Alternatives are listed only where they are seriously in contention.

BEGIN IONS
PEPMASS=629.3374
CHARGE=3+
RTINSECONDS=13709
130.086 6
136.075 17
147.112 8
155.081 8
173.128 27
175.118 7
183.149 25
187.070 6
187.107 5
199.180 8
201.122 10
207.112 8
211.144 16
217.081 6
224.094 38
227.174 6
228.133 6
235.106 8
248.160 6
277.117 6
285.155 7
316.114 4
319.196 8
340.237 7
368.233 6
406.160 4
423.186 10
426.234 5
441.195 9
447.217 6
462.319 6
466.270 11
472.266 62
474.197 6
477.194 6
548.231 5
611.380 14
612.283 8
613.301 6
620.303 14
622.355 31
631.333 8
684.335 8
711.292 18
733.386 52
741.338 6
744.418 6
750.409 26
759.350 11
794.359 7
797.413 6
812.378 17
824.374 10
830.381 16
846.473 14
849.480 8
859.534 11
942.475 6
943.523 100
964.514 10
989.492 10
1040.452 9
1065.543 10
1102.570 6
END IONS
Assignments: y1 +K = 147.112, y5 = 620.303, y6 +L = 733.386, y7 +I = 846.473, y8 +P = 943.523, y8 2+ = 472.266, b2 +SL = 201.122, b8 = 759.350, b9 +A = 830.381, y1-NH3 = 130.086, b8-H2O = 741.338, b9-H2O = 812.378, a2 = 173.128, int. IP-CO = 183.149, int. GE = 187.070, int. IL-CO = 199.180, int. IP = 211.144, int. IL = 227.174, int. EDA = 316.114, int. LC(cam)EA = 474.197, int. PILC(cam)E = 613.301, int. PILC(cam)EA = 684.335
Top hit: SLGSIGEDAIPILC(cam)EALK (prob. 90%)
Calculated monoisotopic mass: 1884.9867 Da
Mass error: +2.0 ppm
Intensity explained: 51%
Bonds covered: 8 of 17
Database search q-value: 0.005
Residues the ladder does not order: S1-L2, G3-D8, C14-L17

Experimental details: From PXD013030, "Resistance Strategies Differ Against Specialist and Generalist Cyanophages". Experimental condition: organism: Synechococcus; treatment: cyanophage infection. The enzyme used for digestion was trypsin. Peptides were fragmented with HCD and the spectra were recorded on Q Exactive.